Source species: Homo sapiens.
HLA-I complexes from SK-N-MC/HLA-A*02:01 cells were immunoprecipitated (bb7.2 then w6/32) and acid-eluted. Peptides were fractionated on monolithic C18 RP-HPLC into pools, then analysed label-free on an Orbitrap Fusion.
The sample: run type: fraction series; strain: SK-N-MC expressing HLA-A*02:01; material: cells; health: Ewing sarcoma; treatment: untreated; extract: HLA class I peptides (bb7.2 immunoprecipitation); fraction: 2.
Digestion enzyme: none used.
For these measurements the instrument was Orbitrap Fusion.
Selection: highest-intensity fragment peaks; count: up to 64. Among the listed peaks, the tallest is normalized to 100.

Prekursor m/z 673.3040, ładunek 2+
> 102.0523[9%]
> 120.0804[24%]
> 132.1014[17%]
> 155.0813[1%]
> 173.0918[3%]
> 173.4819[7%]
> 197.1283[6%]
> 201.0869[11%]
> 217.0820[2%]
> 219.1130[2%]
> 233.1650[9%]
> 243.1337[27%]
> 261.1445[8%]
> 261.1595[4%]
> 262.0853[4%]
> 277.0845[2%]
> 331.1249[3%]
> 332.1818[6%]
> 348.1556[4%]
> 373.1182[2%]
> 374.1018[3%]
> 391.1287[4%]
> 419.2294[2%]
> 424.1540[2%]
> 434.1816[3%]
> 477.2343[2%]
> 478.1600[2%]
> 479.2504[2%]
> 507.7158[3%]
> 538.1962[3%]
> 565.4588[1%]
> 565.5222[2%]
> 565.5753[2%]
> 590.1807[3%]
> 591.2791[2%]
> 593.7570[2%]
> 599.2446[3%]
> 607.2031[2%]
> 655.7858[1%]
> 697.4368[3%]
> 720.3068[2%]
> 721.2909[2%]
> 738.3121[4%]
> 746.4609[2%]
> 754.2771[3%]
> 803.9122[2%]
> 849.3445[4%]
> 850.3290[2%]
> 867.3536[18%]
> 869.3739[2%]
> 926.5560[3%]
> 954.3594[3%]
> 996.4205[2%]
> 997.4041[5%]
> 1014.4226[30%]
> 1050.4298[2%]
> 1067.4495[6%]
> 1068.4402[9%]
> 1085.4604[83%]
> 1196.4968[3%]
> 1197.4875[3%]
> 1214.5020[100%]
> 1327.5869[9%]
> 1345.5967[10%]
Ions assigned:
mz,ion
132.1014,y1
261.1445,y2
332.1818,y3
479.2504,y4
869.3739,y7
261.1595,b2
477.2343,b4
591.2791,b5
738.3121,b6
867.3536,b7
1014.4226,b8
1085.4604,b9
1214.5020,b10
243.1337,y2-H2O
720.3068,b6-H2O
721.2909,b6-NH3
849.3445,b7-H2O
850.3290,b7-NH3
996.4205,b8-H2O
997.4041,b8-NH3
1067.4495,b9-H2O
1068.4402,b9-NH3
1196.4968,b10-H2O
233.1650,a2
1345.5967,prec
173.0918,int AE-CO
201.0869,int AE
217.0820,int SE
219.1130,int FA
262.0853,int NM(ox)
277.0845,int M(ox)E
331.1249,int SEN
348.1556,int EFA
373.1182,int ENM(ox)-H2O
391.1287,int ENM(ox)
424.1540,int M(ox)EF
478.1600,int SENM(ox)
538.1962,int NM(ox)EF
120.0804,immonium F
Peptide: FLSENM(ox)EFAEL
P(correct): 99%
Alternative assignments: none in contention
Modified residues: oxidation on M6
Formula: C60H88N12O21S
Calculated monoisotopic mass: 1344.5908 Da
Precursor mass error: +2.0 ppm
Intensity explained: 84%
Backbone bonds with an ion: 8 of 10
Protein: Methylcrotonoyl-CoA carboxylase subunit alpha, mitochondrial (MCCC1, Q96RQ3)
Position in protein: 131-141
Precursor neutral mass: 1344.593 Da